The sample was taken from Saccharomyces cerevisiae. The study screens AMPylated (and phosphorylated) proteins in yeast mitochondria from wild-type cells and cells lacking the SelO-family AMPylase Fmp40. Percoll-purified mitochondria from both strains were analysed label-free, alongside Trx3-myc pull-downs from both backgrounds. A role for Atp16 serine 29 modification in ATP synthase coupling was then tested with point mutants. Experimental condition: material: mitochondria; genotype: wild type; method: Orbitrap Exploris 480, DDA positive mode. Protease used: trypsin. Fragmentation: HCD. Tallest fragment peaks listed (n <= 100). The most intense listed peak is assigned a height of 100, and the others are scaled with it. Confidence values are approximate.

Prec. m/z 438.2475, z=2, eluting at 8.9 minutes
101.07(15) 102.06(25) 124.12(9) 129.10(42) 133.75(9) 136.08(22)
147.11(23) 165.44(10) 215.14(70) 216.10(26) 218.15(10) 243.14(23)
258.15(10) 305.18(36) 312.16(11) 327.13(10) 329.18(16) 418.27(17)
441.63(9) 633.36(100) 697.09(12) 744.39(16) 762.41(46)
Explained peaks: 147.11 y1 +K, 218.15 y2 +A, 305.18 y3 +S, 418.27 y4 +L, 633.36 y6 +SQ, 762.41 y7 +E, 243.14 b2 +LE, 129.10 y1-H2O, 744.39 y7-H2O, 312.16 b3-H2O, 215.14 a2, 216.10 int SQ, 329.18 int SQL, 101.07 Q immonium, 102.06 E immonium
Plausible peptides: {"LESQLSAK": "high, 99%"}
Chemical formula: C37H66N10O14
Monoisotopic mass: 874.4760 Da
Precursor mass error: +5.1 ppm
Cleavages seen: 6 of 7
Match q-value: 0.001
From protein: GrpE protein homolog, mitochondrial (MGE1, P38523)
Protein positions: 70-77
Protein's organism: Saccharomyces cerevisiae
Neutral mass: 874.480 Da
Residues whose order the peaks leave open: S3-Q4